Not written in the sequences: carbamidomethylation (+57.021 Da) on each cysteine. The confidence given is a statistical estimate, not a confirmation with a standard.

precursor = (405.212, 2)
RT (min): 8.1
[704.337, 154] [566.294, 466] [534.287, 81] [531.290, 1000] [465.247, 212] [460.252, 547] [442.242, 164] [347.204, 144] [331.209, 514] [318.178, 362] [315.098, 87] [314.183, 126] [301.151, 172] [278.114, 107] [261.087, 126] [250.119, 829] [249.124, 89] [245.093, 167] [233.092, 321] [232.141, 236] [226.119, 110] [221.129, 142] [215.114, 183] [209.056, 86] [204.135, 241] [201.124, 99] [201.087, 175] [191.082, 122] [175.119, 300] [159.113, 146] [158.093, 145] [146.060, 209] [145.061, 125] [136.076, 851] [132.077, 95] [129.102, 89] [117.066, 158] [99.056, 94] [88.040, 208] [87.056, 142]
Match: GSVTFNGK
Certainty: 0.99
Modified residues: none; Elemental formula: C35H56N10O12; Theoretical neutral mass: 808.4079 Da; Explained intensity: 22%; Bond coverage: 5 of 7; Protein match: IgGFc-binding protein (FCGBP, Q9Y6R7); Organism: Homo sapiens; Measured neutral mass: 808.409 Da; Residues the ladder does not order: G1-S2, G7-K8
Matched peaks: {"y2": 204.135, "y3": 318.178, "y4": 465.247, "y5": 566.294, "b2": 145.061, "y1-H2O": 129.102, "y3-NH3": 301.151, "b3-H2O": 226.119, "a2": 117.066, "imm. N": 87.056}

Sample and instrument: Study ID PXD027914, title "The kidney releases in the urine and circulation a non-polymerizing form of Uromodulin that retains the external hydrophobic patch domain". The sample material stems from Homo sapiens. Sample details: method: Orbitrap Fusion Lumos, trypsin digest, EThcD. The protein sample was treated with trypsin for digestion. The peptide ions were fragmented by HCD.